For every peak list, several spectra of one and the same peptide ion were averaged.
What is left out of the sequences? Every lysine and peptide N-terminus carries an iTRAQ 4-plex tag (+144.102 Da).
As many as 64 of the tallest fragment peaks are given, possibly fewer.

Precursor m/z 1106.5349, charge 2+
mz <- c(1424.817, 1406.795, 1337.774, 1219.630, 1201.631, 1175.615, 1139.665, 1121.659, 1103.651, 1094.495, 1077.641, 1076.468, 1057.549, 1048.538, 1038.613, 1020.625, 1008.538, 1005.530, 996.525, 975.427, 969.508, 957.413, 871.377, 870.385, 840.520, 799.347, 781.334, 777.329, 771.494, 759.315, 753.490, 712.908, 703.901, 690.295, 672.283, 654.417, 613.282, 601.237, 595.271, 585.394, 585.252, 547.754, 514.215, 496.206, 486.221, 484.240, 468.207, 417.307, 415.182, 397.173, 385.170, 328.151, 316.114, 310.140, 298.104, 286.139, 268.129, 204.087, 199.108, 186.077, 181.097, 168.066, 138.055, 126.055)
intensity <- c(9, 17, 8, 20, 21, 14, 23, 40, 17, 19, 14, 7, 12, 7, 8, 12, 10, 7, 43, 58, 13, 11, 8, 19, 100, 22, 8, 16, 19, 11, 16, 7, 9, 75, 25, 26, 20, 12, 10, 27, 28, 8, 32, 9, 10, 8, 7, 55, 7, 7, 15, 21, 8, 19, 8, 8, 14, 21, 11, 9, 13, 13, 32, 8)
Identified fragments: 181.097 [internal PT-H2O] | 199.108 [internal PT] | 268.129 [internal PTS-H2O] | 286.139 [internal PTS] | 298.104 [internal EGE-H2O] | 310.140 [internal PTE-H2O] | 316.114 [internal EGE] | 328.151 [internal PTE] | 385.170 [internal PTEG] | 415.182 [internal SPTE] | 417.307 [b1] | 484.240 [internal PTSPT] | 514.215 [internal PTEGE] | 585.252 [internal PTEGEA] | 585.394 [b3] | 613.282 [internal PTSPTE] | 654.417 [b4-H2O] | 672.283 [y7-H2O] | 690.295 [y7] | 712.908 [b12-H3PO4^2+] | 753.490 [b5-H2O] | 759.315 [y8-H2O] | 771.494 [b5] | 777.329 [y8] | 840.520 [b6-H3PO4] | 957.413 [y10-H2O] | 969.508 [b17-H3PO4^2+] | 975.427 [y10] | 1038.613 [b8-H3PO4] | 1057.549 [precursor-H3PO4^2+] | 1076.468 [y11] | 1139.665 [b9-H3PO4] | 1219.630 [b9-H2O] | 1337.774 [b11-H3PO4] | 1424.817 [b12-H3PO4]
Rank 1: KPASVS[+79.9663]PTTPTSPTEGEAS
Reliability: 0.80
Alternatives: KPAS[+79.9663]VSPTTPTSPTEGEAS 0.15
These differ only in where the modification sits.
Organism: Mus musculus

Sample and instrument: Taxon: Mus musculus. Fragment ions were generated by HCD.